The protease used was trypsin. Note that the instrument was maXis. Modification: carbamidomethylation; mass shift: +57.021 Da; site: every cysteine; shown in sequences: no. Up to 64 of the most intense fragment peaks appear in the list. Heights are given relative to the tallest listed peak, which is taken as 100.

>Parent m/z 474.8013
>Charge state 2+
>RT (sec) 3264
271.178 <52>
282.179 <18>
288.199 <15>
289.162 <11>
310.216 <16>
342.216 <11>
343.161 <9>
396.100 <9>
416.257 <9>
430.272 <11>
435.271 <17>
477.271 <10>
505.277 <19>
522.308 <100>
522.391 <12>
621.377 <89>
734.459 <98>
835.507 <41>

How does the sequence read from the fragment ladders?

The precursor, m/z 474.8013 with charge state 2+, has neutral mass 947.588 Da.

y ladder (C-terminus first), start = water + proton (19.018):
y2 288.199: +269.181 = a gap that may be L/I + R (this step gives no order)
y3 435.271: +147.072 = F
y4 522.308: +87.037 = S
y5 621.377: +99.069 = V
y6 734.459: +113.082 = L/I
y7 835.507: +101.048 = T
Last y ion to MH+: 113.09 = L/I

So far the sequence reads LTLVSF{269.181}, with masses in place of the unread parts. Each L may be isoleucine.

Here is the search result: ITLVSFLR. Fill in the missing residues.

269.181 Da is LR, whose residues add up to 269.185.
Its calculated mass is 947.580 Da, and the precursor gives 947.588.

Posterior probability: 99%
Labelled peaks:
m/z 522.308: y4
m/z 734.459: y6
m/z 621.377: y5
m/z 271.178: y2-NH3
m/z 835.507: y7
m/z 505.277: y4-NH3
m/z 435.271: y3
m/z 310.216: b3-H2O
m/z 288.199: y2